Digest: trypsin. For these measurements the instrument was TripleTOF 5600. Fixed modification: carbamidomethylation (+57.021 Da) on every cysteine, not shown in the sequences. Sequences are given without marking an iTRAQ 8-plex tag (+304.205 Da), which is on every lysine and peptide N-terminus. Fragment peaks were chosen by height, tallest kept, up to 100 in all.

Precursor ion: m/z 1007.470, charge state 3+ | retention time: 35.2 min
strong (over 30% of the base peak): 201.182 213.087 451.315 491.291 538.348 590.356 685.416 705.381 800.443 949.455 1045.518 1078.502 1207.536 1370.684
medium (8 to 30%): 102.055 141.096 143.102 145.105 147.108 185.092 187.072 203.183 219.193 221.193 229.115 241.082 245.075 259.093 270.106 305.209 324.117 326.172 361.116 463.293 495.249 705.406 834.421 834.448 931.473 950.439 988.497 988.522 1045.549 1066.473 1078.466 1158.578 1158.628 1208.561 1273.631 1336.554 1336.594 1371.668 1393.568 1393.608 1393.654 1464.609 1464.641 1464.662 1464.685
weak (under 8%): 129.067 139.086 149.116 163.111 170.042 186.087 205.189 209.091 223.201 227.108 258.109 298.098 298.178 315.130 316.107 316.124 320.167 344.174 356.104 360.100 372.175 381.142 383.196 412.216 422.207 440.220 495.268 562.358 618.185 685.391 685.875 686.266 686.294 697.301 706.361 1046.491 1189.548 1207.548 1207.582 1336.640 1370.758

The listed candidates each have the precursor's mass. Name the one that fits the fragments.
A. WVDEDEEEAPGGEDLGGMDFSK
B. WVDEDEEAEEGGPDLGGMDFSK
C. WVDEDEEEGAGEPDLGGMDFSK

Candidate C. How many b and y ions match? 17 for A, 17 for B and 20 for C.

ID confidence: very high, 99%
Peak annotations:
102.055: immonium E
185.092: int(PD-CO)
186.087: int(GAG)
187.072: int(EG)
213.087: int(PD)
241.082: int(EE-H2O)
245.075: int(DE)
258.109: int(EGA)
259.093: int(EE)
305.209: cleaved tag
315.130: int(EGAG)
326.172: int(PDL)
360.100: int(DED)
361.116: int(GGMD)
451.315: y1
463.293: a1
491.291: b1
538.348: y2
562.358: a2
590.356: b2
685.416: y3
705.381: b3
800.443: y4
834.421: b4
931.473: y5
949.455: b5
988.497: y6
1045.518: y7
1078.502: b6
1158.628: y8
1189.548: b7-H2O
1207.536: b7
1273.631: y9
1336.594: b8
1370.684: y10
1393.608: b9
1464.641: b10